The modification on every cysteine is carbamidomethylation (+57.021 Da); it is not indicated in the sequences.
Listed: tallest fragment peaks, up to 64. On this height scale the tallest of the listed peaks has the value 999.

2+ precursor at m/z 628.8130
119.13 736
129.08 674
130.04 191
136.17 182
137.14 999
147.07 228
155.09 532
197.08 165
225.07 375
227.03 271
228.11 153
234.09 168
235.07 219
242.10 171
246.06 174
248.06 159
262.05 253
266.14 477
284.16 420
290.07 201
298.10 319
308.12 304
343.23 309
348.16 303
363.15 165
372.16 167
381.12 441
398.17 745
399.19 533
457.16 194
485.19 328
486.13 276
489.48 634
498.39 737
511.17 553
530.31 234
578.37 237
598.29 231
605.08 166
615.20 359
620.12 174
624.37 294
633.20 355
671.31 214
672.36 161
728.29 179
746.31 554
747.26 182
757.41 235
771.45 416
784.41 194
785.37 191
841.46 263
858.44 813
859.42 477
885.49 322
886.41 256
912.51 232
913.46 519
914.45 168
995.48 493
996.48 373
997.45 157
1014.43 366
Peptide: TCHSFIINEK(+8)
Reliability: very strong
Mods: a heavy SILAC label on K10 | Formula: C48[13C]6H85N13[15N]2O17S | Theoretical neutral mass: 1255.6111 Da | Error: +0.3 ppm | Matched intensity: 45% | Cleavages seen: 9 of 9 | Observed mass: 1255.611 Da | Order not fixed by the main ion series: none
Ion assignments: y1-H2O = 137.14; y7 = 858.44; y3 = 398.17; y8++ = 498.39; b6 = 746.31; y4 = 511.17; y1 = 155.09; y8 = 995.48; b3-H2O = 381.12; y2 = 284.16; y6 = 771.45; y8 iso1 = 996.48; b5-H2O = 615.20; b5 = 633.20; y5 = 624.37; b4 = 486.13; y7-NH3 or b7-H2O = 841.46; b2 = 262.05; y9++ = 578.37; b6 iso1 = 747.26; b6-H2O = 728.29; a2 = 234.09

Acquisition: The sample material stems from Homo sapiens. Mass spectrometer used: Orbitrap Fusion. Fragment masses are of low resolution, good to about 0.5 m/z.